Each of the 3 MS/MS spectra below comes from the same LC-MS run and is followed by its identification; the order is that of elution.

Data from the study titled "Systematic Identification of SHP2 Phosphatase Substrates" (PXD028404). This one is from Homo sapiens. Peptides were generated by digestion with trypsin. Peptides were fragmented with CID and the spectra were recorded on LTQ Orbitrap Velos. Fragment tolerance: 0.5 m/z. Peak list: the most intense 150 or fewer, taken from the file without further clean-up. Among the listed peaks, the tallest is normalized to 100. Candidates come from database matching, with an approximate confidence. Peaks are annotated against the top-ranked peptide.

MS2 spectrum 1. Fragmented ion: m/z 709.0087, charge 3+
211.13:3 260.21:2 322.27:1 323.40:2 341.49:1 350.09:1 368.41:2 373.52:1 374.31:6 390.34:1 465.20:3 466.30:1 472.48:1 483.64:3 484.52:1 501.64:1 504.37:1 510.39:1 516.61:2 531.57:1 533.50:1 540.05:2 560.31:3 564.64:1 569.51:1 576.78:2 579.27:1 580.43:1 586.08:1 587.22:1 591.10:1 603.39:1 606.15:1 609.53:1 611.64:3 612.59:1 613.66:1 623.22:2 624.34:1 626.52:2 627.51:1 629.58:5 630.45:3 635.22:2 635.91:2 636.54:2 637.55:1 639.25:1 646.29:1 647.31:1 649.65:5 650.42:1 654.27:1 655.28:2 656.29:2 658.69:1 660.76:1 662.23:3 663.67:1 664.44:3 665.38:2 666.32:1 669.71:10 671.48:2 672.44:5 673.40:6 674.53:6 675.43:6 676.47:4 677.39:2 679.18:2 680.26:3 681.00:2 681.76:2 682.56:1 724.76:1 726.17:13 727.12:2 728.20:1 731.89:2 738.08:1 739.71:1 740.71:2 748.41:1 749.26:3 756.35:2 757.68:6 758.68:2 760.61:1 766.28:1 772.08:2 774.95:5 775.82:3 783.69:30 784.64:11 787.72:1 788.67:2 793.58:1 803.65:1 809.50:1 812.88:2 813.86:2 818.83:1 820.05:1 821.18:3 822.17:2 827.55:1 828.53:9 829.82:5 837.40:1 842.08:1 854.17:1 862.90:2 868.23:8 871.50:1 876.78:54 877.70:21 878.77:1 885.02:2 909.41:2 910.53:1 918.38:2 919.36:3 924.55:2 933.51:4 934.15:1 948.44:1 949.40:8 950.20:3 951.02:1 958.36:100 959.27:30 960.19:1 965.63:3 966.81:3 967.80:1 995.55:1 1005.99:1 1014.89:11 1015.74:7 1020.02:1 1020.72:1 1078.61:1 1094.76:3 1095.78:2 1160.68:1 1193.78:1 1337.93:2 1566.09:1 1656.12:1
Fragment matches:
* 629.58 = y5
* 757.68 = y6 +Q
* 828.53 = y7 +A
* 965.63 = y8 +H
* 1094.76 = y9 +E
* 669.71 = y10++ +Y[+79.9663]
* 726.17 = y11++ +L
* 783.69 = y12++ +D
* 876.78 = y13++ +W
* 958.36 = y14++ +Y
* 1014.89 = y15++ +L
* 211.13 = b2 +PL
* 374.31 = b3 +Y
* 560.31 = b4 +W
* 675.43 = b5 +D
* 788.67 = b6 +L
* 649.65 = b9++ +Y[+79.9663]EH
* 749.26 = b11++ +AQ
* 812.88 = b12++ +Q
* 933.51 = b14++ +QL
* 924.55 = b14-H2O++
* 868.23 = b13-H2O++ or y13-NH3++
* 676.47 = b5 isotope
* 758.68 = y6 isotope
* 1095.78 = y9 isotope
Proposed sequence: PLYWDLY[+79.9663]EHAQQQLLK
Certainty: confident
Modified residues: phosphorylation on Y7
Monoisotopic mass: 2124.0081 Da
Explained intensity: 51%
Bond coverage: 13 of 15
From protein: Docking protein 1 (DOK1, Q99704)
Protein's organism: Homo sapiens
Precursor neutral mass: 2124.004 Da

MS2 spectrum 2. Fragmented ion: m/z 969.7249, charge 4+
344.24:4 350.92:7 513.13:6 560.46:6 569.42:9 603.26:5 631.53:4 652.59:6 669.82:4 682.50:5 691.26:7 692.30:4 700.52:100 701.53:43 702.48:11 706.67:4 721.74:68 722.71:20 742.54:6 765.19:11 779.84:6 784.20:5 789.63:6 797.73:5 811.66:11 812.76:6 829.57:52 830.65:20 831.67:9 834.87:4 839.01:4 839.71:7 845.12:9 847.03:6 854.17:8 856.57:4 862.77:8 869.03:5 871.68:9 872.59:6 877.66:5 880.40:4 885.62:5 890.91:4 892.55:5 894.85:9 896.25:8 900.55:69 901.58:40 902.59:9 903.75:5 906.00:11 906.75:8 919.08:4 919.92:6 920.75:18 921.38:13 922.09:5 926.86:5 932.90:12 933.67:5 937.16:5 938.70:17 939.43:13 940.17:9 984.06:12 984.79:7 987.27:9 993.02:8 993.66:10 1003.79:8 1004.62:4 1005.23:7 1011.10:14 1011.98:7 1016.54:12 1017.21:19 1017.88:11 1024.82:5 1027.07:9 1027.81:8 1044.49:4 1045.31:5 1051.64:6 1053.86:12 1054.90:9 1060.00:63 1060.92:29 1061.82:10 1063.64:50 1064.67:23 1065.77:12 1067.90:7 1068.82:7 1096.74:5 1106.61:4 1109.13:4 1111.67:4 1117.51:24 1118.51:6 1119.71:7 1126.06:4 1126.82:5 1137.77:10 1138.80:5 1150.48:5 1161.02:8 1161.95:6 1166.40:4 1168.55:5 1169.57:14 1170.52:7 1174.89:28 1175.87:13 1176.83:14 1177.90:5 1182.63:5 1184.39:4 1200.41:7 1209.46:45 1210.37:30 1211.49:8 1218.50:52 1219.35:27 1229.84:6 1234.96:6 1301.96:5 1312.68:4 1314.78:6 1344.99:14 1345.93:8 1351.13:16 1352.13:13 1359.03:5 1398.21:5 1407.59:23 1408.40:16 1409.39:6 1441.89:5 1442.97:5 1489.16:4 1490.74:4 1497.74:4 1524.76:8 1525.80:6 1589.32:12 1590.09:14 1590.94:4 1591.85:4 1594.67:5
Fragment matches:
* 700.52 = y6
* 829.57 = y7 +E
* 900.55 = y8 +A
* 1063.64 = y9 +Y
* 1176.83 = y10 +L
* 721.74 = y13++ +PPA
* 765.19 = y14++ +S
* 1137.77 = b11
* 569.42 = b11++
* 939.43 = b18++
* 1117.51 = b21++ +ELL
* 1174.89 = b22++ +D
* 1218.50 = b23++ +S
* 1351.13 = b26++ +PPA
* 1407.59 = b27++ +L
* 652.59 = b13-H3PO4++
* 1497.74 = b15-H3PO4
* 1209.46 = b23-H2O++
* 1301.96 = b26-H3PO4++
* 701.53 = y6 isotope
* 830.65 = y7 isotope
* 901.58 = y8 isotope
* 1064.67 = y9 isotope
* 1138.80 = b11 isotope
* 1177.90 = y10 isotope
Proposed sequence: SHEGEVAEGKLPS[+79.9663]PPGPQELLDSPPALYAEPLDSLR
Certainty: fairly confident
Alternative assignments: S[+79.9663]HEGEVAEGKLPSPPGPQELLDSPPALYAEPLDSLR (doubtful)
Modified residues: phosphorylation on S13
Monoisotopic mass: 3874.8666 Da
Explained intensity: 41%
Bond coverage: 10 of 35
From protein: Docking protein 1 (DOK1, Q99704)
Protein's organism: Homo sapiens
Precursor neutral mass: 3874.870 Da

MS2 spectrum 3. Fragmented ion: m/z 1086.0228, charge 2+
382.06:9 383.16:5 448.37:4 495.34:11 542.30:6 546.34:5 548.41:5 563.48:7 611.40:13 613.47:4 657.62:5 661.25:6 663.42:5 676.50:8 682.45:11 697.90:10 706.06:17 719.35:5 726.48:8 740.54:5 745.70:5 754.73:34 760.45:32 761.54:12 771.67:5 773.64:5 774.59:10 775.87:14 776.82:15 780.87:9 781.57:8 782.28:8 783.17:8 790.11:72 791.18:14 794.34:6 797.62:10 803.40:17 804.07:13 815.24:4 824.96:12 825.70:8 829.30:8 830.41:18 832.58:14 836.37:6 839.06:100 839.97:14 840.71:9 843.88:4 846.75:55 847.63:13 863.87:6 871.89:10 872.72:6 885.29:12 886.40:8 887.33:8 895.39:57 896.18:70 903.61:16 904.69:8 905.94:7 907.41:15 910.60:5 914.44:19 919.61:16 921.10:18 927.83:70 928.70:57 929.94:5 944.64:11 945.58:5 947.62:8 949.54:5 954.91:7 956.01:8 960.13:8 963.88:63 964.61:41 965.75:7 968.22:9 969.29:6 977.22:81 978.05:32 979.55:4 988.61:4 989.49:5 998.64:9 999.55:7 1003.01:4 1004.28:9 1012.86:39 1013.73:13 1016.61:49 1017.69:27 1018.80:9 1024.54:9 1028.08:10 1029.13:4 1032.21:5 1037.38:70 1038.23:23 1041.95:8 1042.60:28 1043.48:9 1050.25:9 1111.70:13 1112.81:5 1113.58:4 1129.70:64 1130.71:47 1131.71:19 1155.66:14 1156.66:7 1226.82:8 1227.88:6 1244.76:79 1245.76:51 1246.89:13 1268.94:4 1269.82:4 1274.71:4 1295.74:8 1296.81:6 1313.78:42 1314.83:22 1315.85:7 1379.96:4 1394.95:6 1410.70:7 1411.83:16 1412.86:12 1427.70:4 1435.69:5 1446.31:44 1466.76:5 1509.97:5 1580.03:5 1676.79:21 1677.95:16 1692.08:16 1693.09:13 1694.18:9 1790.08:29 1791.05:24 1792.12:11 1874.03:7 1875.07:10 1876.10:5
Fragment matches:
* 495.34 = y4
* 663.42 = y6 +PA
* 760.45 = y7 +P
* 1042.60 = y9 +DS[+79.9663]
* 1155.66 = y10 +L
* 1874.03 = y17
* 774.59 = b8
* 903.61 = b9 +E
* 1016.61 = b10 +L
* 1129.70 = b11 +L
* 1244.76 = b12 +D
* 1411.83 = b13 +S[+79.9663]
* 1676.79 = b16 +PPA
* 1790.08 = b17 +L
* 548.41 = y5-H2O
* 944.64 = y9-H3PO4
* 1024.54 = y9-H2O
* 998.64 = b10-H2O
* 1111.70 = b11-H2O
* 1226.82 = b12-H2O
* 1313.78 = b13-H3PO4
* 1410.70 = b14-H3PO4
* 1692.08 = b17-H3PO4
* 988.61 = a10
* 1037.38 = precursor-H3PO4++
* 761.54 = y7 isotope
* 904.69 = b9 isotope
* 945.58 = y9-H3PO4 isotope
* 1017.69 = b10 isotope
* 1043.48 = y9 isotope
* 1130.71 = b11 isotope
* 1156.66 = y10 isotope
* 1227.88 = b12-H2O isotope
* 1245.76 = b12 isotope
* 1314.83 = b13-H3PO4 isotope
* 1412.86 = b13 isotope
* 1677.95 = b16 isotope
* 1693.09 = b17-H3PO4 isotope
* 1791.05 = b17 isotope
Proposed sequence: LPSPPGPQELLDS[+79.9663]PPALYAE
Certainty: fairly confident
Modified residues: phosphorylation on S13
Monoisotopic mass: 2170.0235 Da
Explained intensity: 34%
Bond coverage: 10 of 19
From protein: Docking protein 1 (DOK1, Q99704)
Protein's organism: Homo sapiens
Precursor neutral mass: 2170.031 Da